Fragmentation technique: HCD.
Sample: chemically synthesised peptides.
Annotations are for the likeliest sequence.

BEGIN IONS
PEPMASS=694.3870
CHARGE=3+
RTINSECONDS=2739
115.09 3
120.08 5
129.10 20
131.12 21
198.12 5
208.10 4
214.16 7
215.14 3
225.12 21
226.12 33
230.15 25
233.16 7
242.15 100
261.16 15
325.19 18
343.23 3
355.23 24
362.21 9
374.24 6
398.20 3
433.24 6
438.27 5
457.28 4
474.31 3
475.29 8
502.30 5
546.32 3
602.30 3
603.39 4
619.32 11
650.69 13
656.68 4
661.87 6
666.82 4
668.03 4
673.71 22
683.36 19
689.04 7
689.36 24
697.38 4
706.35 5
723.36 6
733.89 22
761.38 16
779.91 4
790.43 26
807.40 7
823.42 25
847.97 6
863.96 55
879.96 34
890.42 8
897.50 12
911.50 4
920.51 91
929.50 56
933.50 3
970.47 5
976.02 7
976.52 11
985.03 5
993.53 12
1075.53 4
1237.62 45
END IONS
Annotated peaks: 120.08 = imm. F; 129.10 = y1-18; 214.16 = a2; 215.14 = int(IT); 225.12 = b2-17; 230.15 = int(TK); 242.15 = b2; 261.16 = y2; 343.23 = int(ITK); 355.23 = b3; 362.21 = y3; 374.24 = int(LFI); 433.24 = y4; 474.31 = a4; 475.29 = int(LFIT); 502.30 = b4; 546.32 = y5; 619.32 = y11(2+); 683.36 = y12(2+); 706.35 = y6; 733.89 = y13(2+); 790.43 = y14(2+); 807.40 = y7; 863.96 = y15(2+); 911.50 = y16-18(2+); 920.51 = y16(2+); 970.47 = y8; 976.02 = y17-17(2+); 976.52 = y17-17(2+) M+1; 1237.62 = y11
Suggested sequence: LQLFITKPGLYTC(+57.02)IATNK 0.99
Elemental formula: C96H157N23O26S; Theoretical neutral mass: 2080.1391 Da; Measured neutral mass: 2080.139 Da; Residues the ladder does not order: L1-Q2, P8-L10, N17-K18